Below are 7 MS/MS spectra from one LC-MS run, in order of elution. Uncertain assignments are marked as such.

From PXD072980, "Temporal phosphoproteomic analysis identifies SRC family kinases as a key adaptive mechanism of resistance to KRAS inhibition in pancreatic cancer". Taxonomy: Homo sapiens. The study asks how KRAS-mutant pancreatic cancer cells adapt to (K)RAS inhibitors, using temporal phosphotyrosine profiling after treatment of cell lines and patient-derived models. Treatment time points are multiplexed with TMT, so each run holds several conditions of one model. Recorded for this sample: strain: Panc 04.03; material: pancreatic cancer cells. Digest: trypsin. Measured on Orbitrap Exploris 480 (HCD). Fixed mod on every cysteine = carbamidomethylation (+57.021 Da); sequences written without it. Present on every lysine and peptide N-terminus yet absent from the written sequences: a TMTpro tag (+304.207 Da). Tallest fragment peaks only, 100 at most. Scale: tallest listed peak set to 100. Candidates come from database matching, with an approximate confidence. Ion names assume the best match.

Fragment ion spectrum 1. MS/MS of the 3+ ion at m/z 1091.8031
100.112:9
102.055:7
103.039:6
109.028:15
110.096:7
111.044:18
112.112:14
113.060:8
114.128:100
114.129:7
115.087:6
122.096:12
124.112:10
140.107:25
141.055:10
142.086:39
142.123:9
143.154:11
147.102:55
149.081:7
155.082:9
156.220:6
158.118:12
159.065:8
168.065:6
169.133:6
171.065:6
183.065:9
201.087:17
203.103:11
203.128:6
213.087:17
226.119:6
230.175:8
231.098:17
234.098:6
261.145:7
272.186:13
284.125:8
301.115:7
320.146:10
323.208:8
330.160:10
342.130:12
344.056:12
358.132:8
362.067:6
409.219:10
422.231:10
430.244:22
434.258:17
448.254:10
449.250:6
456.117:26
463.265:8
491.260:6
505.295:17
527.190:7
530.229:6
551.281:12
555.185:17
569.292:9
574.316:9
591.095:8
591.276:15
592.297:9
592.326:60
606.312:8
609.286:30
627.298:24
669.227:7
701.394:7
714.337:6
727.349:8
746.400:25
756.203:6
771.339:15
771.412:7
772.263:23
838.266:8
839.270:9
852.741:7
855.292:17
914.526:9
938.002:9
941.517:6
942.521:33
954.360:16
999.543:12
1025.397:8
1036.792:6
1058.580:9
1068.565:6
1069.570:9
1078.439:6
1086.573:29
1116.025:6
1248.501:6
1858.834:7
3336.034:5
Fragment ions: 320.146 [y3], 434.258 [b1], 505.295 [b2], 592.326 [b3], 746.400 [b5], 942.521 [b7], 999.543 [b8], 1086.573 [b9], 201.087 [y2-H2O], 574.316 [b3-H2O], 1068.565 [b9-H2O], 914.526 [a7], 1058.580 [a9], 102.055 [immonium E], 1069.570 [b9-H2O 13C]
ID: EASPGPVGSPDEEDGEPDY(ph)VNGEVAATEA with an M+1 precursor - medium, 70% / EASPGPVGSPDEEDGEPDY(ph)VN(deam)GEVAATEA - very low, 20%
The extra dalton could be deamidation or an isotope peak.

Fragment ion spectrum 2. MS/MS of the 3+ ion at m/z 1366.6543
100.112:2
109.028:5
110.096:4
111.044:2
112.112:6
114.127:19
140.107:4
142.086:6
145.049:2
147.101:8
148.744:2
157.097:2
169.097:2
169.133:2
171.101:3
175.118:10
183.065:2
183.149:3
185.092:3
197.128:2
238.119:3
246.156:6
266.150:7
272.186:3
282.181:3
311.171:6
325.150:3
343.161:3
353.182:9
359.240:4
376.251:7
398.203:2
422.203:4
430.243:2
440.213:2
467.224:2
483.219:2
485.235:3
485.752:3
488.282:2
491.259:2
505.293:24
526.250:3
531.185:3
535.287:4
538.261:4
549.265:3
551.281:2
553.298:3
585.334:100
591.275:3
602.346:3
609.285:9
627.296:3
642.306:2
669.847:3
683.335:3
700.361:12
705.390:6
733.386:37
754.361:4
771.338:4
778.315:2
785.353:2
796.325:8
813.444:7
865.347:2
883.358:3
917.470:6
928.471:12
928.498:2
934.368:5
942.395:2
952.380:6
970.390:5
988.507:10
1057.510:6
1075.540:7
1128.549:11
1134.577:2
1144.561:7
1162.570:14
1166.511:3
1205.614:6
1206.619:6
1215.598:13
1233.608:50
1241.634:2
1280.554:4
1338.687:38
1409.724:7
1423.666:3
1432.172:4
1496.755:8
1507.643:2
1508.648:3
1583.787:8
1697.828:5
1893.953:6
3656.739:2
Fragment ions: 175.118 [y1], 246.156 [y2], 359.240 [y3], 488.282 [y4], 585.334 [y5], 700.361 [y6], 813.444 [y7], 928.471 [y8], 1057.510 [y9], 1128.549 [y10], 1241.634 [y11], 1338.687 [y12], 669.847 [y12²⁺], 1409.724 [y13], 1496.755 [y14], 1583.787 [y15], 1697.828 [y16], 1893.953 [y18], 1432.172 [y27²⁺], 376.251 [b1], 505.293 [b2], 602.346 [b3], 733.386 [b4], 917.470 [b6], 988.507 [b7], 1075.540 [b8], 1162.570 [b9], 1233.608 [b10], 683.335 [y6-NH3], 1423.666 [y27-NH3²⁺], 1144.561 [b9-H2O], 1215.598 [b10-H2O], 705.390 [a4], 1134.577 [a9], 1205.614 [a10], 157.097 [int PS-CO], 169.097 [int AP], 169.133 [int PV-CO], 185.092 [int PS], 197.128 [int PV], 266.150 [int APP], 282.181 [int APL], 311.171 [int PVN], 343.161 [int PSAS], 353.182 [int SAPP], 398.203 [int SPVN], 440.213 [int PPASS], 485.235 [int PVNSS], 526.250 [int PLAED], 531.185 [int SSLY(ph)], 553.298 [int PPASSL], 1206.619 [a10 13C]
ID: AEPMPSASSAPPASSLY(ph)SSPVNSSAPLAEDIDPELAR with an M+2 precursor - low, 45% / AEPMPSASSAPPASSLYSS(ph)PVNSSAPLAEDIDPELAR with an M+2 precursor - very low, 30% / AEPMPSASSAPPASSLYS(ph)SPVNSSAPLAEDIDPELAR with an M+2 precursor - very low, 5% / AEPMPSASSAPPASS(ph)LYSSPVNSSAPLAEDIDPELAR with an M+2 precursor - very low, 5%
These differ only in where the modification sits.

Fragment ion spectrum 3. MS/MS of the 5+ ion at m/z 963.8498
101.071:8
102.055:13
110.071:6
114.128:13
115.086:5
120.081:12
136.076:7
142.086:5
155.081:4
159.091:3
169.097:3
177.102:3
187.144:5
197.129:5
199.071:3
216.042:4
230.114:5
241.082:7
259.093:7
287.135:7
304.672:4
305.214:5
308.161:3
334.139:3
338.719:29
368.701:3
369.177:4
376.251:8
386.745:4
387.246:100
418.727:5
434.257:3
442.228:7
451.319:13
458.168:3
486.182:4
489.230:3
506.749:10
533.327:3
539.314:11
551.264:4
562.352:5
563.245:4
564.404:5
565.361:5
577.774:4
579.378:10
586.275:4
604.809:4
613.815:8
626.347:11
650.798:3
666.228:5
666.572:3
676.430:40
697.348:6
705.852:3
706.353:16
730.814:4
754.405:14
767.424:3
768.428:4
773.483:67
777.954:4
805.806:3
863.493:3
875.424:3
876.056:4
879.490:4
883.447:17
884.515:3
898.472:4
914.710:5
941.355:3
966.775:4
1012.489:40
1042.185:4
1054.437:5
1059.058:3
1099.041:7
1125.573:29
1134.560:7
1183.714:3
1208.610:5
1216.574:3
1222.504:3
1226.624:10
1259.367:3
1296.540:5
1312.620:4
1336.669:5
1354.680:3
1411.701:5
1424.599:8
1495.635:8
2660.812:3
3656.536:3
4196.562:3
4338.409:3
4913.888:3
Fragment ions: 451.319 [y1], 579.378 [y2], 676.430 [y3], 338.719 [y3²⁺], 773.483 [y4], 387.246 [y4²⁺], 1099.041 [y15²⁺], 1134.560 [y16²⁺], 1312.620 [y18²⁺], 376.251 [b1], 539.314 [b2], 626.347 [b3], 754.405 [b4], 883.447 [b5], 1012.489 [b6], 1125.573 [b7], 1226.624 [b8], 1354.680 [b9], 1411.701 [b10], 562.352 [y2-NH3], 884.515 [y5-NH3], 1208.610 [b8-H2O], 1336.669 [b9-H2O], 169.097 [int AP], 230.114 [int TQ], 241.082 [int EE-H2O], 259.093 [int EE], 287.135 [int TQG], 334.139 [int GFE], 458.168 [int TLY(ph)], 666.228 [int PY(ph)STH], 101.071 [immonium Q], 102.055 [immonium E], 110.071 [immonium H], 120.081 [immonium F], 136.076 [immonium Y], 216.042 [immonium Y(ph)], 305.214 [intact tag]
ID: AYSQEEITQGFEETGDTLY(ph)APY(ph)STHFQLQNQPPQK with an M+1 precursor - fairly high, 95%
Formula: C196[13C]14H313N47[15N]4O74P2 | Theoretical neutral mass: 4813.2123 Da | Stretches of unproven order: F11-T17, L18-Y19, P21-Q31

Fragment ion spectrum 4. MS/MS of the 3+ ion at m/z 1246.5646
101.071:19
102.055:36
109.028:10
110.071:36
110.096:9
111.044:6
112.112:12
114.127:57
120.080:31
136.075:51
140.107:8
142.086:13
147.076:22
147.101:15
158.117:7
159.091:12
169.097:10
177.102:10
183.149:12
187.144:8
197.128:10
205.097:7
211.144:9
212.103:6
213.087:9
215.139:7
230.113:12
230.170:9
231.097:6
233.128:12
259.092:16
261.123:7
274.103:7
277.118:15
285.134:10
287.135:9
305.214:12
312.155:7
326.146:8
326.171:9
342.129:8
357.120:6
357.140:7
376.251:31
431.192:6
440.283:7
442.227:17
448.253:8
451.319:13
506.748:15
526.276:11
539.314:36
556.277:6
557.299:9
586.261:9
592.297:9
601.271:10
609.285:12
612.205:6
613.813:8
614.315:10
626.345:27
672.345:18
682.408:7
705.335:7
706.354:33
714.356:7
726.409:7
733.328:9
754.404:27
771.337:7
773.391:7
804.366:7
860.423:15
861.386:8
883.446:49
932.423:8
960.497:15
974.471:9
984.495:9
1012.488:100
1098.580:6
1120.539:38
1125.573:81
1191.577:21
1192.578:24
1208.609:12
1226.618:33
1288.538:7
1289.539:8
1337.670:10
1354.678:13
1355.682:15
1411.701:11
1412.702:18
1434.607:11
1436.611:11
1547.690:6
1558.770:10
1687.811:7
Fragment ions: 147.076 [y1], 672.345 [y5], 773.391 [y6], 860.423 [y7], 1120.539 [y9], 1191.577 [y10], 1434.607 [y11], 1547.690 [y12], 376.251 [b1], 539.314 [b2], 626.345 [b3], 754.404 [b4], 883.446 [b5], 1012.488 [b6], 1125.573 [b7], 1226.618 [b8], 1354.678 [b9], 1411.701 [b10], 1558.770 [b11], 1687.811 [b12], 1208.609 [b8-H2O], 726.409 [a4], 984.495 [a6], 169.097 [int AP], 177.102 [int GF-CO], 187.144 [int IT-CO], 197.128 [int IT-H2O], 205.097 [int GF], 212.103 [int TQ-H2O], 213.087 [int ET-H2O], 215.139 [int IT], 230.113 [int TQ], 231.097 [int ET], 233.128 [int PY-CO], 259.092 [int EE], 261.123 [int PY], 274.103 [int TGD], 277.118 [int FE], 285.134 [int HF], 287.135 [int TQG], 326.146 [int STH], 357.120 [int LY(ph)], 526.276 [int HFQL], 586.261 [int PYSTH], 733.328 [int PYSTHF], 101.071 [immonium Q], 102.055 [immonium E], 110.071 [immonium H], 120.080 [immonium F], 136.075 [immonium Y], 305.214 [intact tag], 1192.578 [y10 13C], 1355.682 [b9 13C], 1412.702 [b10 13C]
ID: AYSQEEITQGFEETGDTLY(ph)APYSTHFQLQ - high, 99%
Formula: C158[13C]7H239N36[15N]2O59P | Theoretical neutral mass: 3736.6783 Da | Peptide ends: one end was not made by the enzyme | Stretches of unproven order: E13-T17, P21-Y22, H25-L28

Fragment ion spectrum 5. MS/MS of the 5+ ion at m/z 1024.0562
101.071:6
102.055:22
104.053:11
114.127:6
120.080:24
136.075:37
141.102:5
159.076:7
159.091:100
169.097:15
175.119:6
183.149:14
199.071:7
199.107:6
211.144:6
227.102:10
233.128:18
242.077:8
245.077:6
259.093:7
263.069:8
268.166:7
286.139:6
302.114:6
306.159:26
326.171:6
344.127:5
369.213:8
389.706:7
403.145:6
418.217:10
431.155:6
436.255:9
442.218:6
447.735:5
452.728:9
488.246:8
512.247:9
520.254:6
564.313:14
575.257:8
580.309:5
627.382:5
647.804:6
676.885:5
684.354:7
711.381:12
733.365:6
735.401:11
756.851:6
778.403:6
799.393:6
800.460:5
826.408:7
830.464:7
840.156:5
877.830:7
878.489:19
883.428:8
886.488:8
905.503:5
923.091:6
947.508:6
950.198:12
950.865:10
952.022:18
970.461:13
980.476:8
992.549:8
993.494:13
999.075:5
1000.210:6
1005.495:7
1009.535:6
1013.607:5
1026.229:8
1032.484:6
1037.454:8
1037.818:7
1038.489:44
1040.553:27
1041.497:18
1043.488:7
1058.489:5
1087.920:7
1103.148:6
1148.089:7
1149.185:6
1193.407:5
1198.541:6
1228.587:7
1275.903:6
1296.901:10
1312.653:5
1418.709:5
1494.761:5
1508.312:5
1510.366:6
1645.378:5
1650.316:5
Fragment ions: 175.119 [y1], 306.159 [y2], 520.254 [y4], 733.365 [y7], 1040.553 [y10], 878.489 [y14²⁺], 952.022 [y15²⁺], 1009.535 [y16²⁺], 1148.089 [y18²⁺], 436.255 [b1], 564.313 [b3], 711.381 [b4], 826.408 [b5], 883.428 [b6], 268.166 [int PLG], 575.257 [int PPDHQ], 101.071 [immonium Q], 102.055 [immonium E], 104.053 [immonium M], 120.080 [immonium F], 136.075 [immonium Y], 159.091 [immonium W]
ID: MAGFDGS(ph)AW(ox)DEEEEEPPDHQYYNDFPGKEPPLGGVVDMR with an M+1 precursor - low, 60% / MAGFDGS(ph)AWDEEEEEPPDH(ox)QYYNDFPGKEPPLGGVVDMR with an M+1 precursor - very low, 20%
These differ only in where the modification sits.

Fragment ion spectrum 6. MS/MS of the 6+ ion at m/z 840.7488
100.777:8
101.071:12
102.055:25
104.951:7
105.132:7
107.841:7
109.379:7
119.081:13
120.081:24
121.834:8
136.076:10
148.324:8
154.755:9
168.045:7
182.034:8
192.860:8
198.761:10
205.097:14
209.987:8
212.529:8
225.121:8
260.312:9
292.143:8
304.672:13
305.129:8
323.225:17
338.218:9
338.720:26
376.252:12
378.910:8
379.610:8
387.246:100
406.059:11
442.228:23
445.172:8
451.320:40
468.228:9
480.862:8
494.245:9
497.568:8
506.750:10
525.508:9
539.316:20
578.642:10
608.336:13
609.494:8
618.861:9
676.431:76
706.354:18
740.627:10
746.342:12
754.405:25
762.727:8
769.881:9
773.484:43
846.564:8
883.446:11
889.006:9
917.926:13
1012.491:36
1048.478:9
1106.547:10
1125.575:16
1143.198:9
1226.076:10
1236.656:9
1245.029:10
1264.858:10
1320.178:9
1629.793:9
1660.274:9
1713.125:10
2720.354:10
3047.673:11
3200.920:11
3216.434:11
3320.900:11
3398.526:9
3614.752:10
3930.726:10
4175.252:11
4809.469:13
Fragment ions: 451.320 [y1], 1106.547 [y26³⁺], 773.484 [b4], 1125.575 [b7], 769.881 [b10²⁺], 1012.491 [b15²⁺], 101.071 [immonium Q], 102.055 [immonium E], 136.076 [immonium Y]
ID: VLQQQGS(ph)QERSPGLMSEDSN(deam)LHYADIQVCSRPHAREVK - very low, 30% / VLQQQGSQERSPGLMSEDSNLHY(ph)ADIQVCSRPHAREVK with an M+1 precursor - very low, 10% / VLQQQGS(ph)QERSPGLMSEDSNLHYADIQ(deam)VCSRPHAREVK - very low, 10% / VLQQQGS(ph)QERSPGLMSEDSNLHYADIQVCSRPHAREVK with an M+1 precursor - very low, 5%

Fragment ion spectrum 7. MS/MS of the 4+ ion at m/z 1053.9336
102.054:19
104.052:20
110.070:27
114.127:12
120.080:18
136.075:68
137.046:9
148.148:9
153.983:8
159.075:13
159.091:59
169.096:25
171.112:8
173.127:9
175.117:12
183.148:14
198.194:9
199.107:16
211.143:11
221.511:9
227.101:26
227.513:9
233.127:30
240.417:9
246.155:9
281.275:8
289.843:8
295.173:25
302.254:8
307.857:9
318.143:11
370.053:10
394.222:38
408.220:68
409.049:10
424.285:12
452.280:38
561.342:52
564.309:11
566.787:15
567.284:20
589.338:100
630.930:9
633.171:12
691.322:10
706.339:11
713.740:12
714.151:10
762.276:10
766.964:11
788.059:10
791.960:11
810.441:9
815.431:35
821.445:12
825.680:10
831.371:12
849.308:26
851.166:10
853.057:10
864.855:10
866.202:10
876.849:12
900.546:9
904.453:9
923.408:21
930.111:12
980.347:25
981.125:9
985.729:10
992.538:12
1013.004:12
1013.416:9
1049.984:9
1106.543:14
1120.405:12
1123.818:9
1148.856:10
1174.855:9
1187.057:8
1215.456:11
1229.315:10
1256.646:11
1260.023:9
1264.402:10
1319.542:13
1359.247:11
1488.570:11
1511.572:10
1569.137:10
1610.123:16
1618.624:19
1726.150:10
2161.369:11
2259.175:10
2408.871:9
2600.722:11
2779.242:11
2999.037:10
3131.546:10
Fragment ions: 175.117 [y1], 246.155 [y2], 762.276 [y6], 849.308 [y7], 980.347 [y8], 452.280 [b1], 589.338 [b2], 295.173 [b2²⁺], 815.431 [b4], 408.220 [b4²⁺], 566.787 [b7²⁺], 424.285 [a1], 561.342 [a2], 318.143 [int PYG], 102.054 [immonium E], 104.052 [immonium M], 110.070 [immonium H], 120.080 [immonium F], 136.075 [immonium Y], 567.284 [b7²⁺ 13C]
ID: FHPEPYGLEDDQRSM(ox)GYDDLDY(ph)GMMSDY(ph)GTAR with an M+1 precursor - low, 55% / FHPEPYGLEDDQRSM(ox)GY(ph)DDLDYGMMSDY(ph)GTAR with an M+1 precursor - very low, 30%
These differ only in where the modification sits.